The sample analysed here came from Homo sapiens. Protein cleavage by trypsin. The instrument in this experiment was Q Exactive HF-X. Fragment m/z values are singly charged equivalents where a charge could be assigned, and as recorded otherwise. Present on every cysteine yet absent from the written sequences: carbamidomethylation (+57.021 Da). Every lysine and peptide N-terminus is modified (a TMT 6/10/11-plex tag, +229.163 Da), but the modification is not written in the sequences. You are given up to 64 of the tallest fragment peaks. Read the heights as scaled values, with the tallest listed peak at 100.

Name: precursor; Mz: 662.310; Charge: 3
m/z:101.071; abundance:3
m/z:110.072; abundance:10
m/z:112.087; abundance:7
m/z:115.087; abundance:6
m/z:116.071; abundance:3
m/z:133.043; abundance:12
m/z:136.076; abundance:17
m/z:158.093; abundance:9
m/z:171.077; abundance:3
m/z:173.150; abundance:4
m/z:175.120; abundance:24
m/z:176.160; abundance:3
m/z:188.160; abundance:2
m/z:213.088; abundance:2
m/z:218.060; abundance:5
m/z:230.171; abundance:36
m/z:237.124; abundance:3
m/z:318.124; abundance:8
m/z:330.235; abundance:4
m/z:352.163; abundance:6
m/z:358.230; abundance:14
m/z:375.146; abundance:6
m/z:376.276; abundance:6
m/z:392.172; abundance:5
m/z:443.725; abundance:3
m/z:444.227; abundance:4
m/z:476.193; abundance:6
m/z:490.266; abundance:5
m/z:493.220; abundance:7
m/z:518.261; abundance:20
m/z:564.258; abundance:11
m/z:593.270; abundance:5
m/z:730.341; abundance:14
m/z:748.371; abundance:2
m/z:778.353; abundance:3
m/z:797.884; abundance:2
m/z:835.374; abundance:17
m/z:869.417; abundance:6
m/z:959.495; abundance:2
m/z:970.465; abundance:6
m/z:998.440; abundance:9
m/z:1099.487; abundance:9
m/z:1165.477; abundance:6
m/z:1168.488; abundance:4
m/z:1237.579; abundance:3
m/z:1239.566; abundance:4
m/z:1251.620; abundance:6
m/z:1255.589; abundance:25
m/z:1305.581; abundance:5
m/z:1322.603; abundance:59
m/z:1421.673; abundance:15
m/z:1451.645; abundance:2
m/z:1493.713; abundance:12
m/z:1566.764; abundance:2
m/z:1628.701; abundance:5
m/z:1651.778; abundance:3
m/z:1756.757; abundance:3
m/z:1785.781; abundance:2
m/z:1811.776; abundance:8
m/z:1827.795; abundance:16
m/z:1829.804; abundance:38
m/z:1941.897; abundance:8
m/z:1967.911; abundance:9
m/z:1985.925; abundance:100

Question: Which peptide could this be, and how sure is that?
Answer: QCPDRTYGDVATGCR - 99%

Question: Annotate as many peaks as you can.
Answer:
| m/z | ion |
|---|---|
| 101.071 | Imm-Q |
| 112.087 | Imm-R-NH3 |
| 133.043 | Imm-C(cam) |
| 136.076 | Imm-Y |
| 158.093 | y1-NH3 |
| 175.120 | y1 |
| 213.088 | int PD |
| 218.060 | int GC |
| 230.171 | intact tag |
| 318.124 | y2-NH3 |
| 330.235 | a1 |
| 358.230 | b1 |
| 375.146 | y3-NH3 |
| 392.172 | y3 |
| 443.725 | b5++ |
| 476.193 | y4-NH3 |
| 490.266 | a2 |
| 493.220 | y4 |
| 518.261 | b2 |
| 564.258 | y5 |
| 730.341 | b4 |
| 778.353 | y7 |
| 835.374 | y8 |
| 869.417 | b5-NH3 |
| 970.465 | b6-NH3 |
| 998.440 | y9 |
| 1099.487 | y10 |
| 1237.579 | y11-H2O |
| 1255.589 | y11 |
| 1305.581 | b9-NH3 |
| 1322.603 | b9 |
| 1421.673 | b10 |

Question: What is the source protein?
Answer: Laminin subunit beta-3 (LAMB3, Q13751), residues 518 to 532.